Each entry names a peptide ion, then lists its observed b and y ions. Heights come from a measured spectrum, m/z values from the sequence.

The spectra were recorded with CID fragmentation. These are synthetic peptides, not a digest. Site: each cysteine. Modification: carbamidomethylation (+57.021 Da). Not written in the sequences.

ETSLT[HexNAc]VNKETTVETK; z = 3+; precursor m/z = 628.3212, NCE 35
pk 231.098 0.080 b2
pk 248.160 0.080 y2
pk 339.687 0.030 y6++
pk 377.203 0.040 y3
pk 431.214 0.030 b4
pk 468.256 0.040 y8++
pk 476.271 0.080 y4
pk 525.277 0.170 y9++
pk 574.812 0.400 y10++
pk 577.319 0.170 y5
pk 603.298 0.120 b9++
pk 653.822 0.020 b10++
pk 678.367 0.230 y6
pk 704.346 0.030 b11++
pk 726.875 0.570 y11++
pk 735.341 0.030 b5
pk 753.880 0.020 b12++
pk 783.417 0.080 y12++
pk 807.409 0.100 y7
pk 818.402 0.150 b13++
pk 826.933 1.000 y13++
pk 868.925 0.040 b14++
pk 877.457 0.030 y14++
pk 935.504 0.010 y8
pk 1049.547 0.010 y9

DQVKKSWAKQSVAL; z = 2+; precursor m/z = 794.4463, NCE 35
pk 244.093 0.080 b2
pk 343.161 0.070 b3
pk 471.256 0.020 b4
pk 517.298 0.040 y5
pk 536.301 0.050 b9++
pk 559.322 0.020 y10++
pk 599.351 0.090 b5
pk 600.330 0.080 b10++
pk 623.369 0.090 y11++
pk 643.846 0.090 b11++
pk 645.393 0.190 y6
pk 672.904 0.080 y12++
pk 686.383 0.060 b6
pk 693.380 1.000 b12++
pk 716.430 0.120 y7
pk 728.899 0.970 b13++
pk 736.933 0.300 y13++
pk 872.462 0.080 b7
pk 902.509 0.070 y8
pk 943.500 0.120 b8
pk 989.541 0.140 y9
pk 1071.595 0.100 b9
pk 1117.636 0.150 y10
pk 1199.653 0.030 b10
pk 1245.731 0.040 y11
pk 1286.685 0.010 b11

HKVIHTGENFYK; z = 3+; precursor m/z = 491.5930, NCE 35
pk 147.113 0.083 y1
pk 266.161 0.167 b2
pk 308.190 1.000 b5++
pk 310.176 0.167 y2
pk 350.669 0.167 y5++
pk 358.714 0.333 b6++
pk 429.703 0.333 y7++
pk 451.746 0.167 b8++
pk 478.314 0.333 b4
pk 508.767 0.167 b9++
pk 571.287 0.167 y4
pk 582.301 0.583 b10++
pk 604.309 0.500 y10++
pk 615.373 0.333 b5
pk 663.833 0.917 b11++
pk 668.356 0.667 y11++
pk 757.352 0.500 y6
pk 858.399 0.583 y7

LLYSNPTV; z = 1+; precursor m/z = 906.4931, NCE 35
pk 316.187 0.310 y3
pk 390.239 0.120 b3
pk 430.230 0.180 y4
pk 477.271 0.050 b4
pk 517.262 0.110 y5
pk 591.314 1.000 b5
pk 680.325 0.360 y6
pk 688.366 0.130 b6
pk 789.414 0.240 b7
pk 793.409 0.020 y7

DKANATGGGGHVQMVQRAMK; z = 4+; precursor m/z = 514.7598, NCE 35
pk 244.129 0.040 b2
pk 278.153 0.060 y2
pk 301.151 0.030 b6++
pk 315.166 0.020 b3
pk 322.818 0.020 b11+++
pk 349.190 0.020 y3
pk 358.172 0.020 b8++
pk 366.713 0.010 y6++
pk 386.683 0.010 b9++
pk 409.886 0.050 y10+++
pk 429.209 0.050 b4
pk 432.233 0.020 y7++
pk 447.901 0.050 y12+++
pk 466.908 0.150 y13+++
pk 475.230 0.030 b15+++
pk 483.723 0.080 b11++
pk 485.915 0.790 y14+++
pk 496.262 0.060 y8++
pk 500.246 0.100 b5
pk 505.292 0.050 y4
pk 519.598 0.020 y15+++
pk 533.257 0.020 b12++
pk 543.277 0.030 y16+++
pk 545.797 0.080 y9++
pk 569.950 0.020 b17+++
pk 581.291 0.070 y17+++
pk 593.629 0.200 b18+++
pk 597.286 0.080 b13++
pk 601.294 0.050 b6
pk 604.970 0.180 y18+++
pk 614.326 0.060 y10++
pk 633.350 0.050 y5
pk 637.309 0.150 b19+++
pk 642.837 0.040 y11++
pk 647.668 0.020 y19+++
pk 658.315 0.020 b7
pk 662.807 0.060 b14++
pk 671.348 0.100 y12++
pk 699.858 0.190 y13++
pk 715.337 0.010 b8
pk 728.369 1.000 y14++
pk 732.419 0.020 y6
pk 778.893 0.270 y15++
pk 814.411 0.100 y16++
pk 889.939 0.010 b18++

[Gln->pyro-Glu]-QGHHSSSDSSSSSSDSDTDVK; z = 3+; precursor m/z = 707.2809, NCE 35
pk 246.181 0.170 y2
pk 306.120 0.010 b3
pk 309.125 0.010 b6++
pk 332.661 0.010 y6++
pk 352.641 0.010 b7++
pk 361.208 0.050 y3
pk 410.154 0.360 b8++
pk 433.691 0.030 y8++
pk 443.179 0.060 b4
pk 453.670 0.310 b9++
pk 462.256 0.110 y4
pk 477.207 0.050 y9++
pk 497.186 0.280 b10++
pk 520.723 0.090 y10++
pk 530.211 0.080 b5
pk 540.703 0.230 b11++
pk 564.239 0.140 y11++
pk 577.283 0.190 y5
pk 584.219 0.370 b12++
pk 607.755 0.080 y12++
pk 617.243 0.130 b6
pk 627.734 0.310 b13++
pk 651.271 0.150 y13++
pk 664.315 0.420 y6
pk 671.251 0.280 b14++
pk 728.764 0.350 b15++
pk 752.300 0.060 y15++
pk 772.280 0.120 b16++
pk 779.342 0.640 y7
pk 795.816 0.020 y16++
pk 819.302 0.320 b8
pk 829.794 0.180 b17++
pk 839.332 0.020 y17++
pk 866.374 1.000 y8
pk 880.317 0.130 b18++
pk 906.334 0.180 b9
pk 907.862 0.070 y18++
pk 937.831 0.980 b19++
pk 953.406 0.880 y9
pk 976.391 0.080 y19++
pk 987.365 0.510 b20++
pk 993.366 0.160 b10
pk 1004.902 0.060 y20++
pk 1040.438 0.580 y10
pk 1080.398 0.100 b11
pk 1127.470 0.240 y11
pk 1167.430 0.050 b12
pk 1214.502 0.040 y12
pk 1254.462 0.020 b13
pk 1301.534 0.030 y13

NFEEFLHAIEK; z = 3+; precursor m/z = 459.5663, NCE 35
pk 262.119 0.120 b2
pk 276.155 0.010 y2
pk 299.171 0.030 y5++
pk 355.713 0.040 y6++
pk 391.161 0.020 b3
pk 429.248 0.060 y7++
pk 493.769 0.130 y8++
pk 494.730 0.090 b8++
pk 558.290 1.000 y9++
pk 597.336 0.020 y5
pk 631.824 0.140 y10++

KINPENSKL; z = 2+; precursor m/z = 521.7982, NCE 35
pk 227.145 0.020 b4++
pk 242.186 0.130 b2
pk 260.197 0.100 y2
pk 295.661 0.030 y5++
pk 344.187 0.020 y6++
pk 347.229 0.070 y3
pk 348.687 0.020 b6++
pk 356.229 0.600 b3
pk 392.203 0.020 b7++
pk 401.209 0.020 y7++
pk 453.282 0.020 b4
pk 456.251 0.070 b8++
pk 457.751 0.030 y8++
pk 461.272 0.170 y4
pk 582.325 0.220 b5
pk 590.314 0.040 y5
pk 687.367 1.000 y6
pk 696.367 0.180 b6
pk 783.400 0.600 b7
pk 801.410 0.920 y7
pk 911.495 0.210 b8
pk 914.494 0.570 y8

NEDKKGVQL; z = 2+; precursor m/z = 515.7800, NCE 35
pk 244.093 0.220 b2
pk 260.160 0.070 y2
pk 336.669 0.050 b6++
pk 359.229 0.150 y3
pk 386.203 0.040 b7++
pk 394.237 0.180 y7++
pk 416.250 0.020 y4
pk 450.233 1.000 b8++
pk 458.759 0.790 y8++
pk 487.215 0.050 b4
pk 544.345 0.080 y5
pk 615.310 0.040 b5
pk 672.440 0.260 y6
pk 771.400 0.230 b7
pk 787.467 0.350 y7
pk 899.458 0.040 b8
pk 916.510 0.020 y8

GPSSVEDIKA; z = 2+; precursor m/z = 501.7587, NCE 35
pk 155.081 0.092 b2
pk 218.150 0.474 y2
pk 242.114 0.382 b3
pk 288.155 0.026 y5++
pk 329.146 0.145 b4
pk 331.234 0.855 y3
pk 337.690 0.053 y6++
pk 381.206 0.053 y7++
pk 424.722 0.145 y8++
pk 428.214 0.395 b5
pk 446.261 0.316 y4
pk 457.235 0.355 b9++
pk 473.248 0.276 y9++
pk 557.257 0.197 b6
pk 575.304 1.000 y5
pk 672.284 0.724 b7
pk 674.372 0.579 y6
pk 761.404 0.460 y7
pk 785.368 0.974 b8
pk 848.436 0.526 y8
pk 913.463 0.039 b9

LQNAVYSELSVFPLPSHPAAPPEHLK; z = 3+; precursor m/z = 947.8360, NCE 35
pk 427.230 0.030 b4
pk 526.298 0.040 y4
pk 640.841 0.180 y12++
pk 689.362 0.030 b6
pk 697.383 0.020 y13++
pk 720.404 0.080 y6
pk 745.909 0.350 y14++
pk 791.441 0.010 y7
pk 819.444 0.670 y15++
pk 868.978 0.160 y16++
pk 905.436 0.030 b8
pk 912.494 0.190 y17++
pk 959.531 0.090 y9
pk 969.036 0.170 y18++
pk 1018.520 0.040 b9
pk 1033.557 0.120 y19++
pk 1061.552 0.020 b20++
pk 1077.073 0.400 y20++
pk 1105.552 0.030 b10
pk 1158.605 1.000 y21++
pk 1204.621 0.050 b11
pk 1208.139 0.360 y22++
pk 1243.658 0.120 y23++
pk 1280.675 0.030 y12
pk 1291.656 0.020 b24++
pk 1300.679 0.500 y24++
pk 1351.689 0.030 b12
pk 1490.811 0.030 y14
pk 1561.826 0.020 b14
pk 1637.880 0.010 y15

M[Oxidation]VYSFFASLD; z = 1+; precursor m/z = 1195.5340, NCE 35
pk 410.174 0.033 b3
pk 552.266 0.049 y5
pk 644.275 0.066 b5
pk 699.335 0.066 y6
pk 786.367 0.049 y7
pk 791.343 0.279 b6
pk 862.380 0.426 b7
pk 949.412 0.524 b8
pk 1062.496 1.000 b9

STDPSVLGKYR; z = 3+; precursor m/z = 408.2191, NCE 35
pk 189.087 0.100 b2
pk 304.114 0.020 b3
pk 460.272 0.290 y8++
pk 517.785 1.000 y9++
pk 523.299 0.020 y4
pk 568.309 0.030 y10++